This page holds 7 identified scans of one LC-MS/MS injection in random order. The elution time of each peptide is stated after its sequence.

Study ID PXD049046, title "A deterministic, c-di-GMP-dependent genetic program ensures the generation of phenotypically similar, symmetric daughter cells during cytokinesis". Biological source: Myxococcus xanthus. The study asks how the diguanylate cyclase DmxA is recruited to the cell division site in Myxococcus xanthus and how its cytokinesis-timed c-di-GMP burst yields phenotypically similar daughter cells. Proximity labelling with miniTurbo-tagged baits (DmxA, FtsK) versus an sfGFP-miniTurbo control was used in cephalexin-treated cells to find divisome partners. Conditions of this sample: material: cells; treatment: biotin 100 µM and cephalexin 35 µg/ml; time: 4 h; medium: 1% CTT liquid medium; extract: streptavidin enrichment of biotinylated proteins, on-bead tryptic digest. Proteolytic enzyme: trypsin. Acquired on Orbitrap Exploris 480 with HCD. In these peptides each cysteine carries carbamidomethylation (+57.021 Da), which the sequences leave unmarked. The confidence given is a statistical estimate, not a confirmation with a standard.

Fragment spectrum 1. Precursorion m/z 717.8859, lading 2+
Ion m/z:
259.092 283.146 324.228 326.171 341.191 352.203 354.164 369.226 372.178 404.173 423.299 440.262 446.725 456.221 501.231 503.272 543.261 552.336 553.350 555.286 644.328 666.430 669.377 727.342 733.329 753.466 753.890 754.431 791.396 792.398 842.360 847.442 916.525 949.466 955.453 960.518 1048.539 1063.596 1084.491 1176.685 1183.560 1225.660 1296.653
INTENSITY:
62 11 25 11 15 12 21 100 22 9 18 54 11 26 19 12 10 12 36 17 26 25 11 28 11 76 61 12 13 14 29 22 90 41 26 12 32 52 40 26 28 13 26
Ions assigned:
mz,ion
369.226,y3+ +PPR
440.262,y4+ +A
553.350,y5+ +L
666.430,y6+ +L
753.466,y7+ +S
916.525,y8+ +Y
1063.596,y9+ +F
1176.685,y10+ +L
259.092,b2+ +EE
372.178,b3+ +L
352.203,y3-NH3+
354.164,b3-H2O+
501.231,b4-H2O+
1048.539,b9-H2O+
Proposed peptide: EELFYSLLAPPR (confidence 0.99)
RT: 41.8 min

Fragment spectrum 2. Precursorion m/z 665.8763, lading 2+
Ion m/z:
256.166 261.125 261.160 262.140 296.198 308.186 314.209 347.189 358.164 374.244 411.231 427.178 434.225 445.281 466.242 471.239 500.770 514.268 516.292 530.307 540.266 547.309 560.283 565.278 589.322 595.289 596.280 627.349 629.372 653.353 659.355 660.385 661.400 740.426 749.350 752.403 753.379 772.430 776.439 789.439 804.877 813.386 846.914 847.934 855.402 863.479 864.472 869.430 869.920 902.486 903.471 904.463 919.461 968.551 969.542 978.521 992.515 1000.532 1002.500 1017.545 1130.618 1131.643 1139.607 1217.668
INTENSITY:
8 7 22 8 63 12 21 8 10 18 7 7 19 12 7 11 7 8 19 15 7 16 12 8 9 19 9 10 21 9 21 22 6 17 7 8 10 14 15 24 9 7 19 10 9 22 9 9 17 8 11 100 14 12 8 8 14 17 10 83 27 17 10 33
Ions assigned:
mz,ion
347.189,y3+ +EAK
434.225,y4+ +S
547.309,y5+ +L
660.385,y6+ +I
789.439,y7+ +E
904.463,y8+ +D
1017.545,y9+ +L
1130.618,y10+ +L
1217.668,y11+ +S
314.209,b3+ +LSL
1000.532,y9-NH3+
500.770,y9-NH3++
296.198,b3-H2O+
653.353,b6-H2O+
358.164,LDE internal
Proposed peptide: LSLLDEILSEAK (confidence 0.99)
RT: 39.9 min

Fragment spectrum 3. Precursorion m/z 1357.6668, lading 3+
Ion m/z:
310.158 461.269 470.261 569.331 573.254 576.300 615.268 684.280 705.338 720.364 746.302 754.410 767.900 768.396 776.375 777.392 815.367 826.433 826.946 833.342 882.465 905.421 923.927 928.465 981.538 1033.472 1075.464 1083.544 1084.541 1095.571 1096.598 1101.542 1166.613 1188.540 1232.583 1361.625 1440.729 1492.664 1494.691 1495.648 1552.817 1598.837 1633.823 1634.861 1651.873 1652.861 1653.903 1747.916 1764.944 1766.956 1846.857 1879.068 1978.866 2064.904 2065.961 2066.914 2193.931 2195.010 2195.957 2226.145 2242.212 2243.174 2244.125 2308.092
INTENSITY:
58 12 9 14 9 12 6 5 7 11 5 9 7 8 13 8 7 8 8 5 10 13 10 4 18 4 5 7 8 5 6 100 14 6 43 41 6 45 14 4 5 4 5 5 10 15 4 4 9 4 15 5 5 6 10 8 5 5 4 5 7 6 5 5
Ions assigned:
mz,ion
461.269,y5+
576.300,y6+ +D
705.338,y7+ +E
776.375,y8+ +A
905.421,y9+ +E
1101.542,y11+ +PV
1232.583,y12+ +M
1361.625,y13+ +E
1492.664,y14+ +M
1846.857,y15+ +K(+226.08)
923.927,y15++
2064.904,y17+ +SM
2193.931,y18+ +E
470.261,b4+
569.331,b5+ +V
754.410,b7+ +GQ
882.465,b8+ +Q
981.538,b9+ +V
1095.571,b10+ +N
1166.613,b11+ +A
1552.817,b15+
1651.873,b16+ +V
1764.944,b17+ +I
1083.544,y11-H2O+
1633.823,b16-H2O+
1634.861,b16-NH3+
1747.916,b17-NH3+
573.254,SMK(+226.08) internal
746.302,MK(+226.08)ME internal
1084.541,y11-H2O+ 13C
Proposed peptide: IEVQVGQQVNAGDTLVILESMK(+226.08)MEMPVEAEDGGTVK (confidence 0.90)
RT: 43.6 min

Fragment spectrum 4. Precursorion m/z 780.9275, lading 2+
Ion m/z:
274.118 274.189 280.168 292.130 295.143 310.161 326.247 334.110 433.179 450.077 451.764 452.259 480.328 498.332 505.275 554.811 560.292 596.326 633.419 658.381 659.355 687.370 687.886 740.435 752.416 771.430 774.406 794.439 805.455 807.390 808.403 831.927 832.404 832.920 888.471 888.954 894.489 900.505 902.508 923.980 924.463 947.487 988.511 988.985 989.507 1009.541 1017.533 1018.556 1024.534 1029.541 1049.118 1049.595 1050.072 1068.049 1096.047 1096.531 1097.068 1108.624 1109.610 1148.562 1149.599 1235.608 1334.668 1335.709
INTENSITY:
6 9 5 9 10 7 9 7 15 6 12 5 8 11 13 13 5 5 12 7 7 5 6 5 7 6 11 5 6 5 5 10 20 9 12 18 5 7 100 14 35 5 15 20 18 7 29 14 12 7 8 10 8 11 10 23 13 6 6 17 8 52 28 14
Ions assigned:
mz,ion
274.189,y2+ +VR
633.419,y5+ +LFV
805.455,y7+ +GD
902.508,y8+ +P
451.764,y8++
1017.533,y9+ +D
1148.562,y10+ +M
1235.608,y11+ +S
1334.668,y12+ +V
326.247,b3+ +LLV
659.355,b6+ +SMD
Proposed peptide: LLVSMDPGDLFVVR (confidence 0.99)
RT: 36.5 min

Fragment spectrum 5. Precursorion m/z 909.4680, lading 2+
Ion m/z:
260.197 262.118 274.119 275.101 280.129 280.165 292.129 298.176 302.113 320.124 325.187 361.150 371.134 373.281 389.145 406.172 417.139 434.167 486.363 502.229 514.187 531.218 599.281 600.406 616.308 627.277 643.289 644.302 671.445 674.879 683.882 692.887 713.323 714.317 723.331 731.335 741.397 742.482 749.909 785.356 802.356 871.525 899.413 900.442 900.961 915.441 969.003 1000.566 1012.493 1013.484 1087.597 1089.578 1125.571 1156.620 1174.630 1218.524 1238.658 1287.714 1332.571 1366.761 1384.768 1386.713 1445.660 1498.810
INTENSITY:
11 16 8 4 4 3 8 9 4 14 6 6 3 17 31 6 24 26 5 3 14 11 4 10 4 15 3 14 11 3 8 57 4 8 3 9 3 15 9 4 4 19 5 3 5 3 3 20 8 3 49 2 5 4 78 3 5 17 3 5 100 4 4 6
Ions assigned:
mz,ion
260.197,y2+ +IK
373.281,y3+ +L
486.363,y4+ +I
600.406,y5+ +N
671.445,y6+ +A
742.482,y7+ +A
871.525,y8+ +E
1000.566,y9+ +E
1087.597,y10+ +S
1174.630,y11+ +S
1287.714,y12+ +L
1384.768,y13+ +P
692.887,y13++
1498.810,y14+ +N
749.909,y14++
320.124,b3+ +N(+0.98)GF
434.167,b4+ +N
531.218,b5+ +P
644.302,b6+ +L
731.335,b7+ +S
1218.524,b12+
1332.571,b13+ +N
1445.660,b14+ +I
1156.620,y11-H2O+
1366.761,y13-H2O+
683.882,y13-H2O++
741.397,y14-NH3++
302.113,b3-H2O+
417.139,b4-NH3+
627.277,b6-NH3+
713.323,b7-H2O+
292.129,a3+
406.172,a4+
616.308,a6+
900.961,prec-NH3++
262.118,FN internal
280.165,PLS-H2O internal
298.176,PLS internal
325.187,NPL internal
643.289,PLSSEE internal
Proposed peptide: N(+0.98)GFNPLSSEEAANILIK (confidence 0.90)
RT: 33.4 min

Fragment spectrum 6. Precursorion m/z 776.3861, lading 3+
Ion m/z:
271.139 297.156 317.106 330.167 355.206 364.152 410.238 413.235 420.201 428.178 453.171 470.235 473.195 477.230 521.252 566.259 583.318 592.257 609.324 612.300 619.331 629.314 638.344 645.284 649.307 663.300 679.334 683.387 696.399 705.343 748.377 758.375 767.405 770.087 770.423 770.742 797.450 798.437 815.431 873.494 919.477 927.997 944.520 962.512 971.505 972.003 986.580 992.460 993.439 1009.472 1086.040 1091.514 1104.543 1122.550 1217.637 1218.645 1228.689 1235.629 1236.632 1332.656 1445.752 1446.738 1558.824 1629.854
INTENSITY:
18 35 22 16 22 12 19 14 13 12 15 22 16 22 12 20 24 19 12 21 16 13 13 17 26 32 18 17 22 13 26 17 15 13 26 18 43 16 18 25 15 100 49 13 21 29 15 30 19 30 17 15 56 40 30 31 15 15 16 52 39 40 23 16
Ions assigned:
mz,ion
355.206,y3+ +HAK
470.235,y4+ +D
583.318,y5+ +L
696.399,y6+ +L
797.450,y7+ +T
944.520,y8+ +F
1104.543,y9+ +C
1217.637,y10+ +L
609.324,y10++
1332.656,y11+ +D
1445.752,y12+ +L
1558.824,y13+ +L
1629.854,y14+ +A
815.431,y14++
927.997,y16++ +PQ
971.505,y17++ +S
1086.040,y19++ +ND
271.139,b3+ +GVN
473.195,b5+ +DS
919.477,y16-NH3++
962.512,y17-H2O++
297.156,PQA internal
317.106,NDS internal
410.238,PQAL internal
413.235,ALLD internal
428.178,DSPQ internal
638.344,PQALLD internal
972.003,y17++ 13C
1218.645,y10+ 13C
Proposed peptide: GVNDSPQALLDLCFTLLDHAK (confidence 0.90)
RT: 39.8 min

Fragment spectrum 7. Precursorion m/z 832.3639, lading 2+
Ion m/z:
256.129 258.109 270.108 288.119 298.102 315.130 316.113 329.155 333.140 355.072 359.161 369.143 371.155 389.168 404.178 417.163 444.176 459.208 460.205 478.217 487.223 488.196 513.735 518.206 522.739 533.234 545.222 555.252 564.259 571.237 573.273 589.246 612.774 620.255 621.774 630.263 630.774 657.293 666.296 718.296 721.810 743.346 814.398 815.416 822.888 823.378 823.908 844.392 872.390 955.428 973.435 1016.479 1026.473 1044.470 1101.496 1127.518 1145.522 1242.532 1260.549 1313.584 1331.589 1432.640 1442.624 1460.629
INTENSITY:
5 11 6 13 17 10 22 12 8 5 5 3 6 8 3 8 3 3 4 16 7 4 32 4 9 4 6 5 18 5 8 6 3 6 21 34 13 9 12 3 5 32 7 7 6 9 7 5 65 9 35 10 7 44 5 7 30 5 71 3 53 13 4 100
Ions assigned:
mz,ion
333.140,y3+ +EQG
404.178,y4+ +A
620.255,y6+ +TD
329.155,b3+ +RGD
630.263,b5+ +WD
743.346,b6+ +I
872.390,b7+ +E
973.435,b8+ +T
487.223,b8++
1044.470,b9+ +A
522.739,b9++
1145.522,b10+ +T
1260.549,b11+ +D
630.774,b11++
1331.589,b12+ +A
666.296,b12++
1460.629,b13+ +E
315.130,y3-H2O+
316.113,y3-NH3+
955.428,b8-H2O+
478.217,b8-H2O++
1026.473,b9-H2O+
513.735,b9-H2O++
1127.518,b10-H2O+
564.259,b10-H2O++
1242.532,b11-H2O+
621.774,b11-H2O++
1313.584,b12-H2O+
657.293,b12-H2O++
1442.624,b13-H2O+
721.810,b13-H2O++
844.392,a7+
1016.479,a9+
1432.640,a13+
258.109,EQ internal
270.108,ATD-H2O internal
288.119,ATD internal
389.168,TATD internal
417.163,TDAE internal
459.208,DIET internal
Proposed peptide: RGDWDIETATDAEQG (confidence 0.99)
RT: 19.3 min